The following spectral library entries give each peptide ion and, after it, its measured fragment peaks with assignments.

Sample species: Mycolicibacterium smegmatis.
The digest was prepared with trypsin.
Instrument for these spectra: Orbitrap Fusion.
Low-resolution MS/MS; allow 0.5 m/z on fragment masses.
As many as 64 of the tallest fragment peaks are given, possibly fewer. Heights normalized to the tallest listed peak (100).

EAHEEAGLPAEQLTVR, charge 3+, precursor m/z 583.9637
* 126.02 -> 12.5
* 136.07 -> 16.3
* 141.16 -> 18.6
* 153.07 -> 6.5
* 153.98 -> 13.1
* 169.07 -> 18.1
* 171.02 -> 13.8
* 173.15 -> 11.7 (a2)
* 175.15 -> 30.8 (y1)
* 185.07 -> 6.5
* 189.09 -> 42.3
* 217.08 -> 37.4
* 240.26 -> 7.4
* 249.34 -> 10.7
* 257.16 -> 6.6 (y2-NH3)
* 274.07 -> 10.8 (y2)
* 298.26 -> 9.7
* 320.18 -> 7.0 (b3-H2O)
* 338.17 -> 6.4 (b3)
* 358.40 -> 7.2
* 375.22 -> 27.8 (y3)
* 416.19 -> 6.7
* 417.22 -> 7.7
* 421.15 -> 17.1
* 446.05 -> 8.2
* 457.29 -> 24.7 (y8++)
* 457.92 -> 24.5
* 467.12 -> 10.7 (b4)
* 488.40 -> 26.1 (y4)
* 489.61 -> 9.3
* 515.26 -> 7.6
* 546.42 -> 6.6
* 561.62 -> 7.4
* 568.55 -> 6.9
* 575.10 -> 8.1
* 579.21 -> 8.3
* 596.32 -> 13.0 (b5)
* 616.36 -> 17.4 (y5)
* 623.28 -> 55.1 (b12-H2O++ or b12-NH3++)
* 649.48 -> 15.8
* 667.30 -> 12.6 (b6)
* 685.52 -> 6.2
* 722.42 -> 29.7
* 724.35 -> 45.2 (b7)
* 725.09 -> 9.0
* 727.45 -> 6.5 (y6-H2O)
* 745.44 -> 37.5 (y6)
* 746.48 -> 8.9 (y6 13C)
* 809.40 -> 17.3
* 810.34 -> 13.8
* 816.48 -> 38.7 (y7)
* 817.38 -> 11.1 (y7 13C)
* 837.39 -> 50.0 (b8)
* 838.48 -> 14.6 (b8 13C)
* 889.45 -> 11.7
* 894.55 -> 11.2
* 896.38 -> 6.7
* 913.47 -> 30.1 (y8)
* 914.41 -> 13.1 (y8 13C)
* 950.46 -> 6.3
* 951.48 -> 100.0
* 952.50 -> 16.6
* 967.51 -> 11.3
* 1052.53 -> 6.8
Certainty: near certain, 99%